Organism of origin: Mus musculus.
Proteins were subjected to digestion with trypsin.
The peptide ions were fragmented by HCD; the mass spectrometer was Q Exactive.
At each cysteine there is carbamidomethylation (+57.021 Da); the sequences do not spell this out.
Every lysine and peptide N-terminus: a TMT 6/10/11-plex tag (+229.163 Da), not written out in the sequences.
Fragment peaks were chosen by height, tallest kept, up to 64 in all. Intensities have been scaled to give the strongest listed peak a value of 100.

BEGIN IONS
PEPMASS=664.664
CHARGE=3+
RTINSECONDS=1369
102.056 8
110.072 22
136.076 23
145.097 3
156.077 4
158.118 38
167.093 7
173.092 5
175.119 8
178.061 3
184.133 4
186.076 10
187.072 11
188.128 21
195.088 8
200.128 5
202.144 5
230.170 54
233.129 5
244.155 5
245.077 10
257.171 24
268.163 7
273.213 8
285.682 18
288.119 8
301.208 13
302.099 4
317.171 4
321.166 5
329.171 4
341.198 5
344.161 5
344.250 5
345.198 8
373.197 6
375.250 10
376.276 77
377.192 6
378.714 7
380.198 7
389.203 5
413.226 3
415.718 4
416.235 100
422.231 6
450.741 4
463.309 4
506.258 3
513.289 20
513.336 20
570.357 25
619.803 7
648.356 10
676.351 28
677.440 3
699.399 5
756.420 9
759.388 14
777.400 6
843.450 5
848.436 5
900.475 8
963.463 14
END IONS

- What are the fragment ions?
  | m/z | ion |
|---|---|
| 376.276 | y1 +K |
| 513.336 | y2 +H |
| 257.171 | y2^2 |
| 570.357 | y3 +G |
| 285.682 | y3^2 |
| 699.399 | y4 +E |
| 756.420 | y5 +G |
| 378.714 | y5^2 |
| 843.450 | y6 +S |
| 422.231 | y6^2 |
| 900.475 | y7 +G |
| 450.741 | y7^2 |
| 301.208 | b1 +A |
| 416.235 | b2 +D |
| 513.289 | b3 +P |
| 676.351 | b4 +Y |
| 777.400 | b5 +T |
| 848.436 | b6 +A |
| 963.463 | b7 +D |
| 341.198 | y4-H2O^2 |
| 413.226 | y6-H2O^2 |
| 506.258 | y8-H2O^2 |
| 759.388 | b5-H2O |
| 273.213 | a1 |
| 648.356 | a4 |
| 145.097 | int TA-CO |
| 167.093 | int GH-CO |
| 173.092 | int TA |
| 187.072 | int AD |
| 195.088 | int GH |
| 245.077 | int DE |
| 288.119 | int TAD |
| 302.099 | int DEG |
| 102.056 | immonium E |
| 110.072 | immonium H |
| 136.076 | immonium Y |
| 230.170 | whole tag |

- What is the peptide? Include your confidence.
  {"ADPYTADEGSGEGHK": "secure"}

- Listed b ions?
  b1, b2, b3, b4, b5, b6 and b7.

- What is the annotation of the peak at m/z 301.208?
  m/z 301.208 corresponds to b1, i.e. the first residue (A), charge 1+.